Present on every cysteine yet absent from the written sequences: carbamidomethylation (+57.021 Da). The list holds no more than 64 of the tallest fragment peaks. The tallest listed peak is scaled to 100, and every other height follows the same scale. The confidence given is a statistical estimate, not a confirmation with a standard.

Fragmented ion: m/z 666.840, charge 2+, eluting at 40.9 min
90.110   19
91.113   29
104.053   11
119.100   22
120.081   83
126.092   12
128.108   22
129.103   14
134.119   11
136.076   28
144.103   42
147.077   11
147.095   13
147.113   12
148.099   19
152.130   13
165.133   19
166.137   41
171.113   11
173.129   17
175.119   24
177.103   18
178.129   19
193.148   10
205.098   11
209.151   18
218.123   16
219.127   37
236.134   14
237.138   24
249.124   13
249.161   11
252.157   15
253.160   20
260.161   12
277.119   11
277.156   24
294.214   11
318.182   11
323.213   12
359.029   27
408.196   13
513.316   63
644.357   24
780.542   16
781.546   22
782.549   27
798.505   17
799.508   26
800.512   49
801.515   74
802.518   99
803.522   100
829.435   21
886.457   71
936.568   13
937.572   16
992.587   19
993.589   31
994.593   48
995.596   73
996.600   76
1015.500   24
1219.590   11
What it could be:
* IGFEGGQMPIQR: 50%
* IGFEGGQMPLQR: 50%
Leucine and isoleucine cannot be told apart here.
Measured neutral mass: 1331.665 Da
Assignments for the first candidate: 104.05: immonium M, 120.08: immonium F, 171.11: b2, 175.12: y1, 318.18: b3, 513.32: y4, 644.36: y5, 829.44: y7, 886.46: y8, 1015.50: y9, 1219.59: y11

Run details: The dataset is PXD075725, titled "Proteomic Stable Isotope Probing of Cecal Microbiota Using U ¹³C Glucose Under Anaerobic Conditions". Sample conditions: organism: mouse cecal microbiota; treatment: 100% U-13C glucose labelling; medium: deoxygenated M9 medium with 0.3 g/L sodium thioglycolate; setting: anaerobic incubation. The protease here was trypsin. Mass spectrometer Orbitrap Fusion Lumos, fragmentation HCD.